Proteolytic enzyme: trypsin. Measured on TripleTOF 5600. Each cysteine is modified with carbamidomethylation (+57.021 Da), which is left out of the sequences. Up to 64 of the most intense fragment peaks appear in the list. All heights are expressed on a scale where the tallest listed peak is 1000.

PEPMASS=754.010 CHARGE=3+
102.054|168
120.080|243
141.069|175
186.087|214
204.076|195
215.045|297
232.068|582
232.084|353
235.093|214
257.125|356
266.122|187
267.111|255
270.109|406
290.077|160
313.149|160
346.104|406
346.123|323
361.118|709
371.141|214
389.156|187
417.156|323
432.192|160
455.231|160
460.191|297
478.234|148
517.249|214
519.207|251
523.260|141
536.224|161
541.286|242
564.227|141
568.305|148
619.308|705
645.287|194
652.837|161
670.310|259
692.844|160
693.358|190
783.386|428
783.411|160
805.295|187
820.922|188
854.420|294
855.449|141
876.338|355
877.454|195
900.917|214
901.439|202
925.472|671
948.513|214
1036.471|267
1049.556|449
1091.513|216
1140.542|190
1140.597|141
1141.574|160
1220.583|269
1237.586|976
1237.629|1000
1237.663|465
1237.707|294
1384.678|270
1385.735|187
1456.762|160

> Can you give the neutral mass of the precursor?
2259.008 Da [(m/z − 1.00728) × 3].

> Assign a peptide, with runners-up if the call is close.
ACEVCGQAFPSQAALEEHQK 99%

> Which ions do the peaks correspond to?
670.31 = y5; 783.41 = y6; 854.42 = y7; 925.47 = y8; 1140.54 = y10; 1237.63 = y11; 619.31 = y11 2+; 1384.68 = y12; 692.84 = y12 2+; 900.92 = y16 2+; 361.12 = b3; 460.19 = b4; 805.30 = b7; 876.34 = b8; 523.26 = y4-H2O; 1220.58 = y11-NH3; 783.39 = y14-H2O 2+; 204.08 = a2; 432.19 = a4; 257.13 = internal-GQA; 313.15 = internal-PSQ; 417.16 = internal-CGQA; 568.31 = internal-PSQAAL; 102.05 = imm E; 120.08 = imm F

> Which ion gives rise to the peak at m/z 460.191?
The signal at m/z 460.191 corresponds to b4, namely the first 4 residues (ACEV), charge 1+.

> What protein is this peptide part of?
Sal-like protein 2 (SALL2, Q9Y467), residues 912 to 931.

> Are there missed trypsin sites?
No, none.

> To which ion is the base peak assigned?
The identity of the m/z 1237.629 peak is y11: the last 11 residues (PSQAALEEHQK), charge 1+.